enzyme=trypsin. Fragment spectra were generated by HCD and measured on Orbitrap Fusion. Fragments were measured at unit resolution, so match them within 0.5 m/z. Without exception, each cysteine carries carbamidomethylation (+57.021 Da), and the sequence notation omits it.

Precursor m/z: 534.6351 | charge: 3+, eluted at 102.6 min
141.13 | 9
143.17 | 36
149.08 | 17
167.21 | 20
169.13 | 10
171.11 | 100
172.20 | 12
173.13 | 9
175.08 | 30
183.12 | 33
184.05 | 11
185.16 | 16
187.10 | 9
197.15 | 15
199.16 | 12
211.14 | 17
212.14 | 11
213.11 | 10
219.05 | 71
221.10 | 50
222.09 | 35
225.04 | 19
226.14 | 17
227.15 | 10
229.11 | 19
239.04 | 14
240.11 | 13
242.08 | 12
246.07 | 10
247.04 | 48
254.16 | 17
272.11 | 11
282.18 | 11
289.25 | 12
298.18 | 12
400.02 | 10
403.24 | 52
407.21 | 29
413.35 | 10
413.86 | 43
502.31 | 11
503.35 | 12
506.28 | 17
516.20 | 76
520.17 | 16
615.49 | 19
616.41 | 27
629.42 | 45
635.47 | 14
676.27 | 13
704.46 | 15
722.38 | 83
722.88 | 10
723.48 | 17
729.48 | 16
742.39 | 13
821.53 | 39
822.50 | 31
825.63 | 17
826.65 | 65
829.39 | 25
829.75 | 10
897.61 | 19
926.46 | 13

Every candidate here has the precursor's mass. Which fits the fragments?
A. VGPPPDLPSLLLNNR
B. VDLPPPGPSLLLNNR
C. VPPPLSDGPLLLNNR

Choice A, VGPPPDLPSLLLNNR. Compare the matched b and y ions: 12 for A, 9 for B and 8 for C.

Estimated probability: 99%
Peak assignments: 175.08 (y1+), 254.16 (b3+), 272.11 (y2-NH3+), 289.25 (y2+), 403.24 (y3+), 516.20 (y4+), 520.17 (y9++), 629.42 (y5+), 676.27 (b7+), 742.39 (y6+), 829.39 (y7+), 926.46 (y8+)